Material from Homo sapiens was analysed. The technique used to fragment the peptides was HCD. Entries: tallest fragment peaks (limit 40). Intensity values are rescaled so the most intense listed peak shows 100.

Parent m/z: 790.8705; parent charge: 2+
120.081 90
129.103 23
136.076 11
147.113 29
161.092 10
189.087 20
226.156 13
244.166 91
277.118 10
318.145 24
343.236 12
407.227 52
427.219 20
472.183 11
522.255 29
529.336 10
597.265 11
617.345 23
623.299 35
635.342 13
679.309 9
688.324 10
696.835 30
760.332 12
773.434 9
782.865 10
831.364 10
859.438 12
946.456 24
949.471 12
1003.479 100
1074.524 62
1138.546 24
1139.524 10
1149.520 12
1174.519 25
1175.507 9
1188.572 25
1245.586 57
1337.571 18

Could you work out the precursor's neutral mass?
Take the m/z, subtract 1.00728, multiply what remains by 2, and you get 1579.726 Da.

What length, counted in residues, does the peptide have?
15 residues in total.

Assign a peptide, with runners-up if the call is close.
STFGNAGSSHLDYPK, 0.99

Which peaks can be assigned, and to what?
imm F (120.08), y1-H2O+ (129.10), imm Y (136.08), y1+ (147.11), a2+ (161.09), b2+ (189.09), y2-H2O+ (226.16), y2+ (244.17), b3-H2O+ (318.15), y3+ (407.23), y4+ (522.26), y12++ (623.30), y5+ (635.34), y13-NH3++ (688.32), y13++ (696.84), y7+ (859.44), y8+ (946.46), y9+ (1003.48), y10+ (1074.52), b12+ (1174.52), y11+ (1188.57), y12+ (1245.59), b13+ (1337.57)

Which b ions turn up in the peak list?
b2, b12 and b13.

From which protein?
Cell cycle checkpoint protein RAD1 (RAD1, O60671), residues 191 to 205.